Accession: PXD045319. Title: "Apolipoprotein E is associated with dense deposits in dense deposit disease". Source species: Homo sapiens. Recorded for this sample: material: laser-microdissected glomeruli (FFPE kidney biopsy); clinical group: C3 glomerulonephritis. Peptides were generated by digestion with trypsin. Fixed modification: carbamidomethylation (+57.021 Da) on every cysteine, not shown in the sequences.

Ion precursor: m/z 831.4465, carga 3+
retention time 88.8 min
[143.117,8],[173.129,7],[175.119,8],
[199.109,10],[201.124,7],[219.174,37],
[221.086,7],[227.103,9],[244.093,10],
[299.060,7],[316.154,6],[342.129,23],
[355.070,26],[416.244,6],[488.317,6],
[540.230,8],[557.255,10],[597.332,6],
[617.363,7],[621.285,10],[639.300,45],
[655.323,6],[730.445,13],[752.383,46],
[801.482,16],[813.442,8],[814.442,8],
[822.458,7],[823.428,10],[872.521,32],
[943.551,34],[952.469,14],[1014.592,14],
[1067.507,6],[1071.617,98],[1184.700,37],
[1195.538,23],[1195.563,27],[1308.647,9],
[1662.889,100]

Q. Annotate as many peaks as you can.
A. 488.317 -> y5 | 617.363 -> y6 | 730.445 -> y7 | 801.482 -> y8 | 872.521 -> y9 | 943.551 -> y10 | 1014.592 -> y11 | 1071.617 -> y12 | 1184.700 -> y13 | 227.103 -> b2 | 342.129 -> b3 | 540.230 -> b5 | 639.300 -> b6 | 752.383 -> b7 | 823.428 -> b8 | 952.469 -> b9 | 1195.538 -> b11 | 1308.647 -> b12 | 621.285 -> b6-H2O | 199.109 -> a2 | 173.129 -> internal TV-CO | 201.124 -> internal TV | 244.093 -> internal EN

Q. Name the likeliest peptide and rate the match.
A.
#1 PEDPTVIAENELLGAAAAIEAAAKK 99%

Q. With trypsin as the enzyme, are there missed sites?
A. Total missed: 1 (after K24).

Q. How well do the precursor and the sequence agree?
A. The theoretical value, m/z 831.4463, yields a relative error of +0.3 ppm.

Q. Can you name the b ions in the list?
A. b2, b3, b5, b6, b7, b8, b9, b11 and b12.